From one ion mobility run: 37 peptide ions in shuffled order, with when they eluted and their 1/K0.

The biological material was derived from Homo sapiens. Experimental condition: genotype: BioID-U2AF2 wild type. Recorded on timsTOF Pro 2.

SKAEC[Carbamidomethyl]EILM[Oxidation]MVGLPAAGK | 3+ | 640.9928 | 78.3 min | 0.915
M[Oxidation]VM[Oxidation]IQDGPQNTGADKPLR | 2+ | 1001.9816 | 42.2 min | 1.173
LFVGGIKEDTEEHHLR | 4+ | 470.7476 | 43.3 min | 0.834
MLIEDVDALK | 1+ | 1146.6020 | 70.2 min | 1.422
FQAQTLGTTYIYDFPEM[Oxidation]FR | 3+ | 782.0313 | 91.6 min | 0.990
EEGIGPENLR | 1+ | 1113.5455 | 46.3 min | 1.422
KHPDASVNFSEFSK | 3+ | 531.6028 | 44.8 min | 0.867
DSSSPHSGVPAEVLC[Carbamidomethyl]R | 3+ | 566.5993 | 48.8 min | 0.833
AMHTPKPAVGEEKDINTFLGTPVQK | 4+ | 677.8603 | 58.9 min | 0.992
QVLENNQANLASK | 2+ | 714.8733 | 37.8 min | 1.012
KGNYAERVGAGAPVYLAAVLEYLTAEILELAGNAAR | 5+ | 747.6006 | 107.4 min | 0.958
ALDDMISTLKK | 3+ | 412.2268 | 60.1 min | 0.764
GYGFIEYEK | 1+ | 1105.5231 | 57.6 min | 1.422
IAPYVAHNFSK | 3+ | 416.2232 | 40.5 min | 0.788
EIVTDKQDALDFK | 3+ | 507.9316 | 54.3 min | 0.836
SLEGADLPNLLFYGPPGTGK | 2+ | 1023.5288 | 93.6 min | 1.194
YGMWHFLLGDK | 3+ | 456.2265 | 79.3 min | 0.759
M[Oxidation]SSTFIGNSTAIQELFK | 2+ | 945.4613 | 87.7 min | 1.178
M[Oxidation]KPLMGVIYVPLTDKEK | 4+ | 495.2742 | 67.9 min | 0.848
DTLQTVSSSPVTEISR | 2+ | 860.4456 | 62.8 min | 1.099
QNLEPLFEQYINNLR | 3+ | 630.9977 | 94.7 min | 0.933
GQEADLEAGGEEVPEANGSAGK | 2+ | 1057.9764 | 49.5 min | 1.190
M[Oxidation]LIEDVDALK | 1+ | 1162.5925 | 62.3 min | 1.422
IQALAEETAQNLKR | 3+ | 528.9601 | 46.9 min | 0.881
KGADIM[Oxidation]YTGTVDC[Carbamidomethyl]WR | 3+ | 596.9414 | 55.1 min | 0.871
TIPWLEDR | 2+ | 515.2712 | 67.0 min | 0.859
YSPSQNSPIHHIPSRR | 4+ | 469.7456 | 29.5 min | 0.814
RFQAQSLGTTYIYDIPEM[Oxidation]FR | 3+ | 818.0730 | 82.6 min | 0.953
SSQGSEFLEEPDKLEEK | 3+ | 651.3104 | 56.4 min | 0.938
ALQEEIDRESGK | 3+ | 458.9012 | 33.5 min | 0.784
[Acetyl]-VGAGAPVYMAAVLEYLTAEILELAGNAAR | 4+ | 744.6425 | 107.7 min | 1.032
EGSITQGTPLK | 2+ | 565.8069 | 41.3 min | 0.908
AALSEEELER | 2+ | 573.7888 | 44.0 min | 0.921
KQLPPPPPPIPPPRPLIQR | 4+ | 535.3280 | 60.4 min | 0.871
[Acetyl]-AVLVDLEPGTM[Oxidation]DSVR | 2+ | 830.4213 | 91.2 min | 1.086
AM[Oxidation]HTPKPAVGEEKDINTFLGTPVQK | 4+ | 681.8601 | 56.0 min | 0.989
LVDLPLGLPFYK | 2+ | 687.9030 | 96.6 min | 0.999